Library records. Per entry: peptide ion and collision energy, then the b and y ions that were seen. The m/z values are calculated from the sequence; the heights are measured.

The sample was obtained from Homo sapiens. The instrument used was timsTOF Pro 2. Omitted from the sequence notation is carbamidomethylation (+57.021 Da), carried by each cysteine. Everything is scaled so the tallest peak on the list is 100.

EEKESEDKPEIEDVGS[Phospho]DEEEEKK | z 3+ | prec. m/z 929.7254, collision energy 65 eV
259.092 / 67 "b2"
275.208 / 100 "y2"
387.187 / 42 "b3"
404.250 / 89 "y3"
453.706 / 28 "y7^2+"
516.230 / 47 "b4"
533.293 / 57 "y4"
536.743 / 45 "b9^2+"
565.716 / 50 "y9^2+"
601.265 / 30 "b10^2+"
603.262 / 41 "b5"
615.250 / 72 "y10^2+"
657.807 / 75 "b11^2+"
662.336 / 41 "y5"
672.764 / 59 "y11^2+"
722.328 / 34 "b12^2+"
732.305 / 47 "b6"
737.285 / 28 "y12^2+"
779.841 / 68 "b13^2+"
791.378 / 38 "y6"
793.827 / 54 "y13^2+"
829.376 / 51 "b14^2+"
847.332 / 96 "b7"
857.886 / 43 "b15^2+"
858.348 / 26 "y14^2+"
906.405 / 37 "y7"
906.875 / 43 "y15^2+"
941.385 / 25 "b16^2+"
970.922 / 48 "y16^2+"
975.427 / 49 "b8"
998.899 / 38 "b17^2+"
1028.436 / 33 "y17^2+"
1063.420 / 35 "b18^2+"
1073.403 / 31 "y8"
1127.942 / 42 "b19^2+"
1130.425 / 31 "y9"
1136.473 / 15 "y19^2+"
1192.463 / 47 "b20^2+"
1200.994 / 37 "y20^2+"
1201.522 / 28 "b10"
1229.493 / 31 "y10"
1256.984 / 26 "b21^2+"
1265.042 / 38 "y21^2+"
1314.606 / 27 "b11"
1321.032 / 36 "b22^2+"
1344.520 / 21 "y11"
1443.649 / 40 "b12"
1473.563 / 39 "y12"
1558.676 / 14 "b13"
1586.647 / 18 "y13"
1714.765 / 19 "b15"
1812.742 / 50 "y15"

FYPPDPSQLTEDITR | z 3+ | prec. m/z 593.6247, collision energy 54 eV
175.119 / 40 "y1"
276.167 / 29 "y2"
311.139 / 56 "b2"
389.251 / 52 "y3"
408.192 / 34 "b3"
504.278 / 42 "y4"
505.245 / 41 "b4"
633.320 / 100 "y5"
734.368 / 29 "y6"
734.868 / 37 "y13^2+"
847.452 / 27 "y7"
975.511 / 13 "y8"
1062.543 / 20 "y9"
1159.595 / 29 "y10"

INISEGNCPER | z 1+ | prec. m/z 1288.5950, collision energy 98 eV
228.134 / 98 "b2"
304.162 / 12 "y2"
341.218 / 45 "b3"
401.214 / 100 "y3"
428.250 / 12 "b4"
557.293 / 6 "b5"
561.245 / 31 "y4"
614.314 / 12 "b6"
675.288 / 29 "y5"
728.357 / 9 "b7"
732.309 / 74 "y6"
861.352 / 17 "y7"
888.388 / 11 "b8"
948.384 / 11 "y8"
985.441 / 6 "b9"
1061.468 / 10 "y9"
1175.511 / 13 "y10"

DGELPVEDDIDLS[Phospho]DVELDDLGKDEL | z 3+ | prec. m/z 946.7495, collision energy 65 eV
173.056 / 14 "b2"
281.148 / 20 "y5^2+"
302.098 / 100 "b3"
376.171 / 15 "y3"
415.182 / 35 "b4"
452.717 / 20 "y8^2+"
504.266 / 14 "y4"
509.259 / 22 "y9^2+"
512.235 / 37 "b5"
561.288 / 63 "y5"
573.780 / 12 "y10^2+"
611.304 / 28 "b6"
623.314 / 17 "y11^2+"
674.372 / 42 "y6"
740.346 / 18 "b7"
764.327 / 39 "y13^2+"
789.399 / 21 "y7"
855.373 / 19 "b8"
904.426 / 44 "y8"
970.400 / 24 "b9"
992.438 / 3 "y17^2+"
1017.510 / 38 "y9"
1083.484 / 16 "b10"
1114.473 / 7 "y19^2+"
1146.552 / 23 "y10"
1164.007 / 12 "y20^2+"
1198.511 / 5 "b11"
1212.533 / 14 "y21^2+"
1245.621 / 9 "y11"
1311.595 / 29 "b12"
1360.648 / 5 "y12"
1527.646 / 7 "y13"
1593.620 / 3 "b14"
1640.730 / 6 "y14"
1692.689 / 13 "b15"
1755.757 / 3 "y15"
1821.731 / 6 "b16"

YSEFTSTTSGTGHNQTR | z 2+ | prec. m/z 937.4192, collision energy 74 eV
276.167 / 73 "y2"
404.225 / 82 "y3"
518.268 / 49 "y4"
527.214 / 32 "b4"
628.261 / 68 "b5"
655.327 / 85 "y5"
712.349 / 28 "y6"
715.293 / 100 "b6"
813.396 / 47 "y7"
816.341 / 59 "b7"
870.418 / 88 "y8"
957.450 / 86 "y9"
1058.497 / 96 "y10"
1159.545 / 27 "y11"
1246.577 / 54 "y12"
1347.625 / 14 "y13"
1598.672 / 12 "b15"
1623.736 / 12 "y15"
1699.719 / 38 "b16"

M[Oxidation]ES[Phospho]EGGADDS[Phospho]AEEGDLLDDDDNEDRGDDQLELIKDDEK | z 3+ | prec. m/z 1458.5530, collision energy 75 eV
276.155 / 55 "y2"
277.085 / 100 "b2"
391.182 / 50 "y3"
444.084 / 23 "b3"
506.209 / 90 "y4"
573.126 / 56 "b4"
630.148 / 37 "b5"
634.304 / 65 "y5"
687.169 / 46 "b6"
747.388 / 51 "y6"
758.206 / 21 "b7"
837.421 / 64 "y14^2+"
860.472 / 53 "y7"
873.233 / 50 "b8"
959.455 / 46 "y16^2+"
988.260 / 43 "b9"
989.515 / 61 "y8"
1016.477 / 63 "y17^2+"
1073.990 / 28 "y18^2+"
1102.599 / 10 "y9"
1131.504 / 23 "y19^2+"
1189.017 / 42 "y20^2+"
1230.658 / 38 "y10"
1246.531 / 43 "y21^2+"
1303.073 / 40 "y22^2+"
1345.685 / 17 "y11"
1359.615 / 31 "y23^2+"
1417.128 / 27 "y24^2+"
1428.963 / 16 "b25^2+"
1445.639 / 52 "y25^2+"
1460.712 / 50 "y12"
1510.160 / 34 "y26^2+"
1514.987 / 43 "b27^2+"
1572.501 / 29 "b28^2+"
1574.682 / 40 "y27^2+"
1656.429 / 28 "b15"
1872.756 / 29 "y33^2+"

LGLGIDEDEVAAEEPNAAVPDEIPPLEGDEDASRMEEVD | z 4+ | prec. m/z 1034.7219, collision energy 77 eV
171.113 / 4 "b2"
233.113 / 8 "y2"
284.197 / 14 "b3"
341.218 / 17 "b4"
362.156 / 5 "y3"
454.302 / 10 "b5"
491.198 / 6 "y4"
526.222 / 3 "y9^2+"
569.329 / 8 "b6"
622.239 / 7 "y5"
648.256 / 5 "y11^2+"
698.372 / 7 "b7"
741.288 / 2 "y13^2+"
778.340 / 14 "y6"
813.399 / 23 "b8"
846.357 / 13 "y15^2+"
865.372 / 14 "y7"
894.883 / 100 "y16^2+"
936.409 / 30 "y8"
942.441 / 15 "b9"
951.425 / 4 "y17^2+"
1041.510 / 25 "b10"
1051.436 / 10 "y9"
1073.460 / 4 "y19^2+"
1112.547 / 27 "b11"
1121.986 / 25 "y20^2+"
1171.521 / 5 "y21^2+"
1180.479 / 12 "y10"
1183.584 / 12 "b12"
1295.506 / 4 "y11"
1299.579 / 5 "y24^2+"
1312.627 / 15 "b13"
1348.106 / 9 "y25^2+"
1352.527 / 15 "y12"
1412.627 / 1 "y26^2+"
1441.669 / 36 "b14"
1481.570 / 16 "y13"
1512.667 / 3 "y28^2+"
1538.722 / 2 "b15"
1594.654 / 6 "y14"
1652.765 / 5 "b16"
1691.707 / 12 "y15"
1723.802 / 2 "b17"
1788.759 / 19 "y16"
1794.839 / 4 "b18"
1893.908 / 5 "b19"
1901.843 / 2 "y17"

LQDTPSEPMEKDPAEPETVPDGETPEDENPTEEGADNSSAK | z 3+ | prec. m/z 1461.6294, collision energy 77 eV
242.150 / 75 "b2"
357.177 / 64 "b3"
458.225 / 21 "b4"
506.257 / 47 "y5"
621.284 / 34 "y6"
642.309 / 38 "b6"
686.308 / 100 "b12^2+"
692.321 / 25 "y7"
749.342 / 37 "y8"
771.352 / 57 "b7"
878.385 / 21 "y9"
883.401 / 39 "b16^2+"
945.895 / 49 "y18^2+"
947.922 / 45 "b17^2+"
1047.980 / 57 "b19^2+"
1108.475 / 17 "y11"
1144.967 / 59 "y22^2+"
1205.528 / 39 "y12"
1247.052 / 35 "b23^2+"
1319.571 / 36 "y13"
1358.073 / 35 "y26^2+"
1371.610 / 54 "b12"
1410.624 / 18 "b26^2+"
1506.639 / 39 "y29^2+"
1539.700 / 38 "b14"
1563.641 / 29 "y15"
1564.153 / 25 "y30^2+"
1668.742 / 43 "b15"

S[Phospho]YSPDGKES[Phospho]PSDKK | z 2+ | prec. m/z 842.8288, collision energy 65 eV
275.208 / 93 "y2"
390.235 / 33 "y3"
418.101 / 70 "b3"
477.267 / 50 "y4"
574.320 / 100 "y5"
630.181 / 47 "b5"
741.318 / 52 "y6"
815.297 / 37 "b7"
870.360 / 80 "y7"
944.340 / 51 "b8"
1055.477 / 59 "y9"
1170.504 / 40 "y10"
1208.391 / 20 "b10"
1267.557 / 31 "y11"
1295.423 / 34 "b11"
1354.589 / 29 "y12"
1538.545 / 8 "b13"

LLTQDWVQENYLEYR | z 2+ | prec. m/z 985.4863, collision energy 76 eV
338.182 / 100 "y2"
467.225 / 76 "y3"
580.309 / 33 "y4"
856.456 / 33 "b7"
857.415 / 33 "y6"
986.458 / 68 "y7"
1114.516 / 59 "y8"
1213.585 / 60 "y9"
1399.664 / 24 "y10"
1514.691 / 59 "y11"
1642.750 / 29 "y12"
1743.797 / 63 "y13"

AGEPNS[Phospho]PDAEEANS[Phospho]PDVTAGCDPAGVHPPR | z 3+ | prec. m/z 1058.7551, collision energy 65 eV
258.108 / 37 "b3"
272.172 / 33 "y2"
331.690 / 25 "y6^2+"
355.161 / 15 "b4"
369.224 / 91 "y3"
415.735 / 92 "y8^2+"
469.204 / 17 "b5"
473.249 / 55 "y9^2+"
506.283 / 50 "y4"
553.264 / 46 "y10^2+"
581.775 / 25 "y11^2+"
605.352 / 14 "y5"
617.293 / 38 "y12^2+"
636.203 / 18 "b6"
662.373 / 25 "y6"
667.817 / 41 "y13^2+"
717.351 / 32 "y14^2+"
733.410 / 15 "y7"
774.865 / 25 "y15^2+"
823.391 / 43 "y16^2+"
830.463 / 100 "y8"
848.282 / 36 "b8"
906.890 / 24 "y17^2+"
919.319 / 8 "b9"
945.490 / 13 "y9"
963.912 / 29 "y18^2+"
999.430 / 12 "y19^2+"
1048.362 / 19 "b10"
1063.952 / 26 "y20^2+"
1105.521 / 14 "y10"
1128.473 / 18 "y21^2+"
1162.542 / 11 "y11"
1163.992 / 19 "y22^2+"
1177.405 / 36 "b11"
1221.505 / 19 "y23^2+"
1233.579 / 19 "y12"
1248.442 / 30 "b12"
1270.031 / 37 "y24^2+"
1334.627 / 18 "y13"
1362.484 / 11 "b13"
1410.552 / 4 "y26^2+"
1433.695 / 17 "y14"
1741.563 / 17 "b16"
1840.631 / 4 "b17"

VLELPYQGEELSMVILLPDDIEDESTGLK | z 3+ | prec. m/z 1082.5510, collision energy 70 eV
213.160 / 37 "b2"
317.218 / 51 "y3"
342.202 / 42 "b3"
418.266 / 38 "y4"
455.286 / 100 "b4"
505.298 / 22 "y5"
552.339 / 45 "b5"
634.341 / 45 "y6"
659.804 / 49 "y12^2+"
716.346 / 64 "y13^2+"
749.368 / 41 "y7"
829.430 / 31 "y15^2+"
843.461 / 45 "b7"
878.410 / 32 "y8"
900.483 / 15 "b8"
991.494 / 49 "y9"
1029.525 / 13 "b9"
1044.543 / 30 "y19^2+"
1106.521 / 30 "y10"
1158.568 / 27 "b10"
1221.548 / 22 "y11"
1318.601 / 83 "y12"
1358.684 / 7 "b12"
1396.183 / 37 "y25^2+"
1431.685 / 13 "y13"
1452.725 / 37 "y26^2+"
1489.724 / 6 "b13"
1544.769 / 25 "y14"
1588.793 / 6 "b14"
1657.853 / 17 "y15"
1701.877 / 13 "b15"
1756.922 / 16 "y16"